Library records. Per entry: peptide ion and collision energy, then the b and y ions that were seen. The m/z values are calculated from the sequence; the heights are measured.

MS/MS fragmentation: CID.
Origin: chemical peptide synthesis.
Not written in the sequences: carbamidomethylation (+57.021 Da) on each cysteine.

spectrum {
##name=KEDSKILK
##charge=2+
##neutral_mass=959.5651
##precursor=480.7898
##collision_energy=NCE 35
# mz	relative abundance	Annotation
147.113	11	y1
258.145	7	b2
260.197	15	y2
351.195	7	b6^2+
352.221	4	y6^2+
373.281	22	y3
407.737	19	b7^2+
416.742	33	y7^2+
460.204	44	b4
501.376	4	y4
588.408	37	y5
701.383	19	b6
703.435	37	y6
814.467	59	b7
832.477	100	y7
}

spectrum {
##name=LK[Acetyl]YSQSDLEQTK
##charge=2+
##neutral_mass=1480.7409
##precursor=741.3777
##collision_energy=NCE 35
# mz	relative abundance	Annotation
248.160	2	y2
284.197	29	b2
376.219	4	y3
447.260	18	b3
505.262	12	y4
534.292	4	b4
599.783	2	y10^2+
618.346	8	y5
662.351	10	b5
668.325	2	b11^2+
684.836	7	y11^2+
733.373	10	y6
820.405	27	y7
864.410	5	b7
948.463	8	y8
977.494	5	b8
1035.495	46	y9
1106.536	8	b9
1198.559	100	y10
1234.595	7	b10
1335.643	5	b11
}

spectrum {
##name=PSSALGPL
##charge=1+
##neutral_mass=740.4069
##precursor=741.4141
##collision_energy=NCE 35
# mz	relative abundance	Annotation
229.155	18	y2
272.124	6	b3
286.176	8	y3
343.161	27	b4
399.260	18	y4
456.245	100	b5
470.297	10	y5
513.267	72	b6
557.329	15	y6
610.320	16	b7
644.361	3	y7
}

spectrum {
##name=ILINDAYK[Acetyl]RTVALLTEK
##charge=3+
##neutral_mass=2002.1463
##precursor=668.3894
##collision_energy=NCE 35
# mz	relative abundance	Annotation
227.175	7	b2
340.259	2	b3
377.203	2	y3
454.302	1	b4
490.287	2	y4
515.816	4	y9^2+
565.322	2	b9^2+
569.329	2	b5
600.869	4	y10^2+
603.371	3	y5
615.846	5	b10^2+
640.366	2	b6
674.408	13	y6
682.401	7	y11^2+
700.898	2	b12^2+
717.919	8	y12^2+
757.440	1	b13^2+
773.477	2	y7
775.433	12	y13^2+
813.983	1	b14^2+
832.454	37	y14^2+
874.524	2	y8
888.996	100	y15^2+
929.028	5	b16^2+
945.538	15	y16^2+
973.535	1	b8
}

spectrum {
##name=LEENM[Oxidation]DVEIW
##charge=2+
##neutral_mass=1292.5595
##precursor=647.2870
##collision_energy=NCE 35
# mz	relative abundance	Annotation
205.097	33	y1
243.134	6	b2
318.181	14	y2
372.177	4	b3
447.224	16	y3
486.219	4	b4
546.292	20	y4
633.255	17	b5
661.319	4	y5
748.282	4	b6
808.355	4	y6
847.350	22	b7
922.398	4	y7
976.393	27	b8
1051.440	2	y8
1089.477	100	b9
}